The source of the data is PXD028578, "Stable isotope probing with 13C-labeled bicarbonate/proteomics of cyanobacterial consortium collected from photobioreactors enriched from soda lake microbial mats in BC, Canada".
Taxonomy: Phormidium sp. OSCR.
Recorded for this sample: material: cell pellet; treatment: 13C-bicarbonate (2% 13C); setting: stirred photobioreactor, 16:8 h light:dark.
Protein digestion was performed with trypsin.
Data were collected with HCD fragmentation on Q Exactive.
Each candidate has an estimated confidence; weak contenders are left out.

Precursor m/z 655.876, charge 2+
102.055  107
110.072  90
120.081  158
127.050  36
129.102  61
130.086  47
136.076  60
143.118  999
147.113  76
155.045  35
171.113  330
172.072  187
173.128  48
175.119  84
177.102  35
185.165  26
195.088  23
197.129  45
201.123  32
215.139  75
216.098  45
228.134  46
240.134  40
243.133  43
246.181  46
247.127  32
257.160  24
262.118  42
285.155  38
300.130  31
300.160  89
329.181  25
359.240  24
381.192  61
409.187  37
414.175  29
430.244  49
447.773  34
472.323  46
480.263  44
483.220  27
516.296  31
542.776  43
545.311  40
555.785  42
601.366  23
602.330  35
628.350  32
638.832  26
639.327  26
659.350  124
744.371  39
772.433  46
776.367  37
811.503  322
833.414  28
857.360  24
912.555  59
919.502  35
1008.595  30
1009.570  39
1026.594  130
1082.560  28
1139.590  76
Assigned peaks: 175.119 is y1 +R, 359.240 is y3 +AI, 472.323 is y4 +L, 601.366 is y5 +E, 811.503 is y7 +PL, 912.555 is y8 +T, 1026.594 is y9 +N, 172.072 is b2 +GN, 285.155 is b3 +I, 447.773 is y8-H2O²⁺, 1009.570 is y9-NH3, 155.045 is b2-NH3, 381.192 is b4-H2O, 483.220 is b5-NH3, 257.160 is a3, 329.181 is int(INT), 102.055 is imm. E
Proposed peptide: GNINTPLELAIR
Est. probability: 99%
Formula: C57H99N17O18
Monoisotopic mass: 1309.7354 Da
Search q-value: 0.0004
Measured neutral mass: 1309.737 Da
Residues the ladder does not order: G1-N2, P6-L7, A10-I11